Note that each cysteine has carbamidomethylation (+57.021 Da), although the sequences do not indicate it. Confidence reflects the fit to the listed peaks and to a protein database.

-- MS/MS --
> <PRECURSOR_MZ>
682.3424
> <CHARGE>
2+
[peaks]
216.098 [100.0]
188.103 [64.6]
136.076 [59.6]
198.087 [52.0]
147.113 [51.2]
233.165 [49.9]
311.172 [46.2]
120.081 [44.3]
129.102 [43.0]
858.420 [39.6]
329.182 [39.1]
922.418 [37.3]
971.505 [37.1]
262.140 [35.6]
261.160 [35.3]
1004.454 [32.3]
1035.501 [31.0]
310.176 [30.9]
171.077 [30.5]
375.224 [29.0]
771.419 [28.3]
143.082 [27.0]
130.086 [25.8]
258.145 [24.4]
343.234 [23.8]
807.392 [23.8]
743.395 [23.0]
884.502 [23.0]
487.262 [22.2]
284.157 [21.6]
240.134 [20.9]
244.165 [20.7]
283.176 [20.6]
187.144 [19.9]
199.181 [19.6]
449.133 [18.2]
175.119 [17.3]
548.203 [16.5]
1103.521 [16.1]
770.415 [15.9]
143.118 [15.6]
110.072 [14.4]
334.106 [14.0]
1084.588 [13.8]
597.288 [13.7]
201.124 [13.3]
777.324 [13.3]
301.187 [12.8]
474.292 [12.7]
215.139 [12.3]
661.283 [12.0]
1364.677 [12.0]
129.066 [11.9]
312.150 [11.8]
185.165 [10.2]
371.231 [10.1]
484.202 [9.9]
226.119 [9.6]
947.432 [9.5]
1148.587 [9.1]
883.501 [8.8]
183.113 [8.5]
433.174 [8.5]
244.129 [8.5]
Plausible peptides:
1) NTLLDGEM(ox)VIDK: high
Mods: oxidation on M8
Molecular formula: C57H98N14O22S
Precursor error: +0.1 ppm
Intensity explained: 50%
Residues the ladder does not order: N1-T2, G6-M8
Ion assignments: 129.102 (y1-H2O), 130.086 (y1-NH3), 147.113 (y1), 188.103 (a2), 198.087 (b2-H2O), 216.098 (b2), 244.129 (y2-H2O), 262.140 (y2), 301.187 (a3), 311.172 (b3-H2O), 329.182 (b3), 334.106 (internal-GEM(ox)), 375.224 (y3), 433.174 (internal-GEM(ox)V), 449.133 (internal-DGEM(ox)), 474.292 (y4), 597.288 (b6-NH3), 743.395 (y7-CH4SO), 807.392 (y7), 858.420 (y8-CH4SO), 922.418 (y8), 971.505 (y9-CH4SO), 1035.501 (y9), 1084.588 (y10-CH4SO), 1148.587 (y10)

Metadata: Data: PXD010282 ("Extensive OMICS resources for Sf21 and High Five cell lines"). The study's record names Spodoptera frugiperda and Trichoplusia ni. Sample conditions: strain: Sf21; material: cells; extract: tryptic peptides, high pH reversed-phase prefractionated; method: MaxQuant Andromeda peak list, HCD FTMS. Proteins were proteolysed with trypsin. The peak lists were processed by MaxQuant, which moves fragments of known charge to their 1+ m/z.